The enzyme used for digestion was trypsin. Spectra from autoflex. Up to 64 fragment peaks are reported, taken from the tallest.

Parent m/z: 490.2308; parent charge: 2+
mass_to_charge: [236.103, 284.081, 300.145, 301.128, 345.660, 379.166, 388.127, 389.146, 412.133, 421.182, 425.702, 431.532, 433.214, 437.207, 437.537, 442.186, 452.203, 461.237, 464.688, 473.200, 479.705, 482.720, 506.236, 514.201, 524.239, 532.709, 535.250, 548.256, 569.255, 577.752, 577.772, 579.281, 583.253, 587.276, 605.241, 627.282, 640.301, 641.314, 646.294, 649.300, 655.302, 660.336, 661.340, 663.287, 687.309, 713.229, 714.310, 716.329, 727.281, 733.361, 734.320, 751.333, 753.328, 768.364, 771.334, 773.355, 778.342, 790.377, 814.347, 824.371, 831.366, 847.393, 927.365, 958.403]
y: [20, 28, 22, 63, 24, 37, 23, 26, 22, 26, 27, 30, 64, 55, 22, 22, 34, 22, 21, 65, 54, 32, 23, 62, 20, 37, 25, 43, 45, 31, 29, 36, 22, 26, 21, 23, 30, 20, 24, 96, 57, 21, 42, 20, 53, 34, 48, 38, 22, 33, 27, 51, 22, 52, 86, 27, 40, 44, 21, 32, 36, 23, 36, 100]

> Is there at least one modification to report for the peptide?
Nope.

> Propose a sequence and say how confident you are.
#1 NPQAHIEGN [99%]

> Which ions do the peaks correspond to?
640.301,y6
768.364,y7
433.214,y8(2+)
548.256,b5
661.340,b6
790.377,b7
847.393,b8
751.333,y7-NH3
773.355,b7-NH3